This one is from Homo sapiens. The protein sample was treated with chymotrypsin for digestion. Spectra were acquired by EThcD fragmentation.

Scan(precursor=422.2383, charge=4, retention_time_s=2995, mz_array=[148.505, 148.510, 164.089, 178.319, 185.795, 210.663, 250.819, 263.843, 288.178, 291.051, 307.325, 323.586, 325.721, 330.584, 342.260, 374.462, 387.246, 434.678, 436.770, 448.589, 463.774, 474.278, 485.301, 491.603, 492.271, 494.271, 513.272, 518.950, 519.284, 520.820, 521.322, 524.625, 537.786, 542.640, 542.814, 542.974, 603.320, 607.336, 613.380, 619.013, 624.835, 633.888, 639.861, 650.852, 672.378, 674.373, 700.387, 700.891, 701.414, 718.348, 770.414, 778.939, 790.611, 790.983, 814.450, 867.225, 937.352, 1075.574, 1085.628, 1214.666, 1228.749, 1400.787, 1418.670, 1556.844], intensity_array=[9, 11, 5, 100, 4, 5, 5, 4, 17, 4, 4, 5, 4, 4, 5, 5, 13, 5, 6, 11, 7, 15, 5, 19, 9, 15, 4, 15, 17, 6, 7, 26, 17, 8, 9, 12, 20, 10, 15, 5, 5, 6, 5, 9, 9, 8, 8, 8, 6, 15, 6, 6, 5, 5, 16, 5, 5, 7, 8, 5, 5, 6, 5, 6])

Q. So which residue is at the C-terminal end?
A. L/I, that is, leucine or isoleucine.

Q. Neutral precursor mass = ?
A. Taking the proton mass 1.00728 off the m/z and then multiplying by 4 gives 1684.924 Da.

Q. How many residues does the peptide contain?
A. Length: 14 residues.

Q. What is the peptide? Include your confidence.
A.
1) NRVSEDLRSRIEVL: secure, 99%

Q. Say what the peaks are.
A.
ion	m/z
c5	603.320
c12^3+	491.603
b13^3+ M+1	519.284
c2	288.178
c9^2+	537.786
c4	474.278
z5	613.380
b13^3+	518.950
c8^2+	494.271
c6	718.348
c3	387.246
c11^3+	448.589
z10^2+	607.336
c11^2+	672.378
z9^2+	542.814
z11^2+	650.852
z12^2+ M+1	700.891
z12^2+	700.387
z9+H	1085.628
z6+H	701.414
y7^2+	436.770
z8^2+	485.301
z10+H	1214.666